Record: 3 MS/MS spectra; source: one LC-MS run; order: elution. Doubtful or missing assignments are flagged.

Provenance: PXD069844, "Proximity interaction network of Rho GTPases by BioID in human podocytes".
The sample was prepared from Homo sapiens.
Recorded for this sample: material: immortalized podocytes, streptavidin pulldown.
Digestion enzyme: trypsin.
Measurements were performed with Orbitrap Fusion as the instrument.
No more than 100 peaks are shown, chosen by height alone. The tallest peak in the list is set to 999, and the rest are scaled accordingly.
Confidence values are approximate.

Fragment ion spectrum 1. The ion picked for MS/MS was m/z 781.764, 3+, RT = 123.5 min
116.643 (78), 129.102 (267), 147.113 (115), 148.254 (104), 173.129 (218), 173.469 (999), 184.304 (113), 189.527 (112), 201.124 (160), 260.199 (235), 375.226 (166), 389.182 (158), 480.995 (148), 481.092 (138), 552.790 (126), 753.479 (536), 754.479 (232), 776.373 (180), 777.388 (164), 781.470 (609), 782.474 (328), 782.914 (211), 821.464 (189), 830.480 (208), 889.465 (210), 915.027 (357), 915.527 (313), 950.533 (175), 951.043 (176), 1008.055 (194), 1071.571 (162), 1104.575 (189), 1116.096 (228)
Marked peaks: y1 +K 147.113; y2 +L 260.199; y3 +D 375.226; y7 776.373; y8 +I 889.465; y10 +SK 1104.575; y10++ 552.790; y17++ 915.027; y18++ +A 950.533; b2 +LS 201.124; y1-H2O 129.102; y15-NH3++ 821.464; a2 173.129; y17++ isotope 915.527; y18++ isotope 951.043
Ranking:
#1 LSENAGIQSLLLSKISQDADLK	0.90
Calculated mass: 2342.2693 Da
Taxon: Homo sapiens
Measured neutral mass: 2342.270 Da
Residues whose order the peaks leave open: L1-S2, E3-N4, G6-L12, S13-K14, S16-A19

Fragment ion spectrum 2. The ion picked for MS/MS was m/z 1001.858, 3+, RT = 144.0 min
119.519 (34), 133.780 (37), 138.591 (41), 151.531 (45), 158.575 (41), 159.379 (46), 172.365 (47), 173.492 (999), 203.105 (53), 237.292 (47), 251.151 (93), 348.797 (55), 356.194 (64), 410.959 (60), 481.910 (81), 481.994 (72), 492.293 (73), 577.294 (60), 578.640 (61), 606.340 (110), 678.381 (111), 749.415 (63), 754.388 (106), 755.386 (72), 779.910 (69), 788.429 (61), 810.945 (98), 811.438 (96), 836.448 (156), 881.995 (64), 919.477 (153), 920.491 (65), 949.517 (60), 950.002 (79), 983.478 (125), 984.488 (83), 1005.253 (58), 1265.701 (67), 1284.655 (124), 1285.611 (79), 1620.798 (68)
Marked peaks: y6 678.381; y7 +A 749.415; y8 +S 836.448; y9 +M[Oxidation] 983.478; y12 +STI 1284.655; b2 +LH 251.151; b4 +IQ 492.293; b5 +N 606.340; b13++ 754.388; b8-H2O 919.477; int. IQN 356.194; y9 isotope 984.488
Ranking:
#1 LHIQNPSFSQINQLVSTIM[Oxidation]SASTTTLR	0.90
Calculated mass: 3002.5495 Da
Measured neutral mass: 3002.552 Da
Residues whose order the peaks leave open: L1-H2, I3-Q4, P6-Q13, L14-V15, S16-I18, S22-R27

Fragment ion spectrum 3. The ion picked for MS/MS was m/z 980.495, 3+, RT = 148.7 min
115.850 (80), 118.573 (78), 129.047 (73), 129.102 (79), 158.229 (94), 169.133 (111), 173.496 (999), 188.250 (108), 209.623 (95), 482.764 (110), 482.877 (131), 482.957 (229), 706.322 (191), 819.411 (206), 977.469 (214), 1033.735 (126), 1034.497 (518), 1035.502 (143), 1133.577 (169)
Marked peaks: y6 706.322; y7 +L 819.411; y9 +SA 977.469; y10 +G 1034.497; y11 +V 1133.577; y10 isotope 1035.502
Ranking:
#1 ELLTEFGYKGEETPVIVGSALC[Carboxymethyl]ALEGR	0.60
Measured neutral mass: 2938.463 Da